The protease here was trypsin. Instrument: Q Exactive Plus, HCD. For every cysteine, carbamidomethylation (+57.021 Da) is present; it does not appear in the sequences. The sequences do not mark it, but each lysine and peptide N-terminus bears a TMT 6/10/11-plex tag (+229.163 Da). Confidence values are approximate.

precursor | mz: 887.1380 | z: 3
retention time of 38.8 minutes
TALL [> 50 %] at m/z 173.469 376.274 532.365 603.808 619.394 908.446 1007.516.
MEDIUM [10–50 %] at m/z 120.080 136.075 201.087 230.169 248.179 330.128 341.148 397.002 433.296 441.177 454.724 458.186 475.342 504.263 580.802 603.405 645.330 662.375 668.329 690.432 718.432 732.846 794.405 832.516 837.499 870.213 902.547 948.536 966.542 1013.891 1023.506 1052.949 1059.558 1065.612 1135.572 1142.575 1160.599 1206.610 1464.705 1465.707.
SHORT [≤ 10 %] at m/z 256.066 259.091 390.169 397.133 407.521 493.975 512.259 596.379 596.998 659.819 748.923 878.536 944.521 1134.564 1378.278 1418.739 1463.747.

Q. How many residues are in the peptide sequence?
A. 22 amino acid residues.

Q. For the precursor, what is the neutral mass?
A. Taking the proton mass 1.00728 off the m/z and then multiplying by 3 gives 2658.392 Da.

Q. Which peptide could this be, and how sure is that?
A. VVDTTAAGDTFVGMYALDAVGK [99%]

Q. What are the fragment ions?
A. immonium F 120.080, immonium Y 136.075, intact tag 230.169, y1 376.274, y2 433.296, y3 532.365, y4 603.405, y5 718.432, y7 902.547, b8 944.521, b9 1059.558, y8 1065.612, b10-18 1142.575, b10 1160.599, b13 1463.747